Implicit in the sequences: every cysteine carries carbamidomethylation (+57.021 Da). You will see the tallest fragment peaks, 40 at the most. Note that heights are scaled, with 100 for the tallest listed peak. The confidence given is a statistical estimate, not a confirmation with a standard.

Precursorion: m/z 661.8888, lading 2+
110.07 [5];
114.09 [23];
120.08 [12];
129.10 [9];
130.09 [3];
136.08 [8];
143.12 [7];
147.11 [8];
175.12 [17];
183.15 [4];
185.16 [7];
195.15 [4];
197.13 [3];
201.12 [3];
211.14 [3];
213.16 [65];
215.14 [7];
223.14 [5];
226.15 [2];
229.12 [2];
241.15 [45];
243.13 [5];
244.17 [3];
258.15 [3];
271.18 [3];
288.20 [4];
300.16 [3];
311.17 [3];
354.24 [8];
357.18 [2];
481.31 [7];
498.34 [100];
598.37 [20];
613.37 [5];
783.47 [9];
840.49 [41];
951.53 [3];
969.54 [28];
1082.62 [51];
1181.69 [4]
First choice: [Acetyl]-VVLEGGIDPILR
Assignment confidence: high
Modified residues: acetylation on the N-terminus | Molecular formula: C60H103N15O18 | Mass error: +1.9 ppm | Bonds covered: 9 of 11 | Protein: Myeloperoxidase (MPO, P05164) | Taxon: Homo sapiens | Residues the ladder does not order: G6-I7, P9-I10
Labelled peaks:
114.09: a1
175.12: y1
183.15: int. PI-CO
201.12: int. ID-CO
211.14: int. PI
213.16: a2
215.14: int. LE-CO
223.14: b2-H2O
229.12: int. ID
241.15: b2
243.13: int. LE
271.18: y2-NH3
288.20: y2
300.16: int. LEG
354.24: b3
357.18: int. LEGG
481.31: y4-NH3
498.34: y4
613.37: y5
783.47: y7
840.49: y8
951.53: y9-H2O
969.54: y9
1082.62: y10
1181.69: y11

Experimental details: The sample was taken from Homo sapiens. Proteins were digested with trypsin. Method used for fragmentation: HCD.